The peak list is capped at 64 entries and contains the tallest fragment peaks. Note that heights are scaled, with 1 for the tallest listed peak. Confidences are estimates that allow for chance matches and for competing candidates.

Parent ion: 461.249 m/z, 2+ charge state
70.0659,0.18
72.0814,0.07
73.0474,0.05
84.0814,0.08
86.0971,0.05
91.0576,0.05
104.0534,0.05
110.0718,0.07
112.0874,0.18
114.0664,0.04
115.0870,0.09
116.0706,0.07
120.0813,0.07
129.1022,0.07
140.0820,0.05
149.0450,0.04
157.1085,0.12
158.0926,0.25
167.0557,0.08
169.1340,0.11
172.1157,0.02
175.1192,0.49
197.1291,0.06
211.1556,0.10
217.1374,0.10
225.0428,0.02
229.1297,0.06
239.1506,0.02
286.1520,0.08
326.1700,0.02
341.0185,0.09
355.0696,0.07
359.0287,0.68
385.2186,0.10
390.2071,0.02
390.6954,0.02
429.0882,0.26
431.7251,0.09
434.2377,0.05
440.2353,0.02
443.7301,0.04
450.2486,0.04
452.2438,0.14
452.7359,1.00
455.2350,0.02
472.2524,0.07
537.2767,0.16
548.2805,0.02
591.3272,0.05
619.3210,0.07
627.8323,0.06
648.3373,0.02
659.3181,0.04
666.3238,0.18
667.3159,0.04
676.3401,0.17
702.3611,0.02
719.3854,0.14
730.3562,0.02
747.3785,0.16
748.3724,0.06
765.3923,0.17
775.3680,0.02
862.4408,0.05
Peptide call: RVESFGAR, 0.99
Elemental formula: C39H64N14O12
Monoisotopic mass: 920.4828 Da
Intensity explained: 57%
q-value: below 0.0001
From protein: Transketolase (TK) (tktB, Q0RP63)
Taxon: Frankia alni
Order not shown by the fragments: none
Matched peaks: V immonium 72.0814; R-NH3 immonium 112.0874; F immonium 120.0813; y1-H2O+ 157.1085; y1-NH3+ 158.0926; y1+ 175.1192; y2-NH3+ 229.1297; b2-NH3+ 239.1506; y3-NH3+ 286.1520; b3+ 385.2186; y4+ 450.2486; parent-H2O++ 452.2438; parent-NH3++ 452.7359; b4+ 472.2524; y5+ 537.2767; a5+ 591.3272; b5+ 619.3210; b6-NH3+ 659.3181; y6+ 666.3238; b6+ 676.3401; a7+ 719.3854; b7-NH3+ 730.3562; b7+ 747.3785; y7-NH3+ 748.3724; y7+ 765.3923

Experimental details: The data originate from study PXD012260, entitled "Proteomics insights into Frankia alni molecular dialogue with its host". Organism: Frankia alni ACN14a. Experimental condition: strain: ACN14a. Cleaved with trypsin. These spectra were measured on Q Exactive.